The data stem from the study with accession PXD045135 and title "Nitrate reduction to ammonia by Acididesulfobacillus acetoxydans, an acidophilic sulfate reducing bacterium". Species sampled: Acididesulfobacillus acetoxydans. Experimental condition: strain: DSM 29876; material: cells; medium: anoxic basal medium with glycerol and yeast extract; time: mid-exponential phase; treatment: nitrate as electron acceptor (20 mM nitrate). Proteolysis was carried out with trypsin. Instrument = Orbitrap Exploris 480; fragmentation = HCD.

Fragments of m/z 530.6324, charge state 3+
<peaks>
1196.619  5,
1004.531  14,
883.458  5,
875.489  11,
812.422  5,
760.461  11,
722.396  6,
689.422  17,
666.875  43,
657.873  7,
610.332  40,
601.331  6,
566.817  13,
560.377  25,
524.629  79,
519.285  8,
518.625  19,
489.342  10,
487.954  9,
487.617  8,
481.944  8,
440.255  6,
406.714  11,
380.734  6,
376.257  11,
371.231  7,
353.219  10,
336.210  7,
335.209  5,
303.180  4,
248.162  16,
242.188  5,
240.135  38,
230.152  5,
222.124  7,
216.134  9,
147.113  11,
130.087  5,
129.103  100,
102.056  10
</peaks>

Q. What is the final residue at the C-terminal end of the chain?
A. K = lysine.

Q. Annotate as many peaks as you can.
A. y1-H2O+ (129.10), parent-H2O+++ (524.63), y12++ (666.88), y11++ (610.33), b2-H2O+ (240.14), y5+ (560.38), y6+ (689.42), y2+ (248.16), y9+ (1004.53), y10++ (566.82), y7+ (760.46), y8+ (875.49), y1+ (147.11), y3+ (376.26), b7-H2O++ (406.71), a1+ (102.06), y4+ (489.34), b3-H2O+ (353.22), SK internal (216.13), y13+++ iso1 (487.95), y13+++ (487.62), y12-H2O++ (657.87), b3+ (371.23), y6-H2O++ (336.21), b4-H2O+ (440.26), y7++ (380.73), y11-H2O++ (601.33), b13++ (722.40), b7-H2O+ (812.42), y1-NH3+ (130.09), a2+ (230.15), b8-H2O+ (883.46), KI internal (242.19), b11-H2O+ (1196.62)

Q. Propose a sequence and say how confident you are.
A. EKISKEDAEALKTK (99%)